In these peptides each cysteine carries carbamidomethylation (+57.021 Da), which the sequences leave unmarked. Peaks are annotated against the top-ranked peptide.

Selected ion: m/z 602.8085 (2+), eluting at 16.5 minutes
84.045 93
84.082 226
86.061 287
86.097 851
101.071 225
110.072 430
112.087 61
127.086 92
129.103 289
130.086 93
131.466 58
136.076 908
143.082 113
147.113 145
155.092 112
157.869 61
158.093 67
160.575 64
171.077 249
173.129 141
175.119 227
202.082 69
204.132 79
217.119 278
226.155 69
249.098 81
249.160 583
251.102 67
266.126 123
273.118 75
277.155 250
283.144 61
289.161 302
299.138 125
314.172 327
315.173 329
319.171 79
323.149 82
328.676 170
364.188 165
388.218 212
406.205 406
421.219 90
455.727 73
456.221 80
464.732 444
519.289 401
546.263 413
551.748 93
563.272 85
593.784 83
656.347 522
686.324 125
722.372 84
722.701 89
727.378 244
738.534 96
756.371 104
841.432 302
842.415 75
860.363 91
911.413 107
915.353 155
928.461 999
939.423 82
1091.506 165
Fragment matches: 86.097 = L/I immonium | 110.072 = H immonium | 112.087 = R-NH3 immonium | 136.076 = Y immonium | 158.093 = y1-NH3 | 175.119 = y1 | 202.082 = int(SN) | 249.160 = a2 | 251.102 = int(YS) | 273.118 = int(SNA) | 277.155 = b2 | 319.171 = y3 | 323.149 = int(NAH) | 328.676 = y6++ | 364.188 = b3 | 406.205 = y4 | 421.219 = y8++ | 455.727 = y9-H2O++ | 456.221 = y9-NH3++ | 464.732 = y9++ | 519.289 = y5 | 546.263 = y10++ | 656.347 = y6 | 686.324 = b6 | 727.378 = y7 | 841.432 = y8 | 928.461 = y9 | 1091.506 = y10
Top hit: IYSNAHLSGSR
Assignment confidence: 0.99
Other contenders: none
Modifications: none
Elemental formula: C51H81N17O17
Monoisotopic mass: 1203.5996 Da
Mass error: +2.3 ppm
Matched intensity: 61%
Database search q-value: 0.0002
Protein match: Glucose-1-phosphate adenylyltransferase, GlgD subunit (glgD, B0M9V9)
Measured neutral mass: 1203.602 Da

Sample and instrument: The study's record names Anaerostipes caccae and Pseudoramibacter alactolyticus. Sample details: material: cells; time: mid-exponential phase. Protease used: trypsin. Which instrument and fragmentation? Q Exactive and HCD.